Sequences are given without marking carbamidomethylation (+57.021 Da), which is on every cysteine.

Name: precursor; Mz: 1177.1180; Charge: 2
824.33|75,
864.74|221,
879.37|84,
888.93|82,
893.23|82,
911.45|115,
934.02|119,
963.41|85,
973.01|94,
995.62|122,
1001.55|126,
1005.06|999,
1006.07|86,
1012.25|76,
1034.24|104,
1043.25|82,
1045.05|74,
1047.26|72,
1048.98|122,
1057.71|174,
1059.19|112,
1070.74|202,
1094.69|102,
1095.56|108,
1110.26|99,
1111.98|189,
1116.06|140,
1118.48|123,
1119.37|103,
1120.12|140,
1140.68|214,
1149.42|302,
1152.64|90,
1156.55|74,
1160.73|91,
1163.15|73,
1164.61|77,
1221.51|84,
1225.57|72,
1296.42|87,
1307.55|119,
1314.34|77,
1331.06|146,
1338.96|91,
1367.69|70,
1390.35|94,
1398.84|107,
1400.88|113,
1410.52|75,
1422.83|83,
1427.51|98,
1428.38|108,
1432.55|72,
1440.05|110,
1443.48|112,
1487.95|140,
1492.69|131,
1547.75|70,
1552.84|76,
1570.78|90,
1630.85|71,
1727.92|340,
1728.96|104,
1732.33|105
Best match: VNMPPSPPGFSANPVIM(+15.99)LLDLK
Match confidence: 90%
Error: -0.3 ppm
Bonds covered: 6 of 21
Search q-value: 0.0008
Precursor neutral mass: 2352.221 Da
Order not shown by the fragments: V1-N2, P4-S6, P8-N13, P14-V15, I16-K22
Assignments: y16^2 864.74; y19^2 1005.06; y9 1057.71; y20^2 1070.74; b12-18 1164.61; y11-17 1225.57; b15 1492.69; y15 1630.85; y16 1727.92; y16 M+1 1728.96

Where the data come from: Sample species: Ceratopteris richardii. The sample: run type: fraction series; material: frond extract; extract: native extract, size exclusion chromatography. Digestion protease: trypsin. What were the spectra measured on? Orbitrap Fusion. Expect fragment mass errors of up to 0.5 m/z.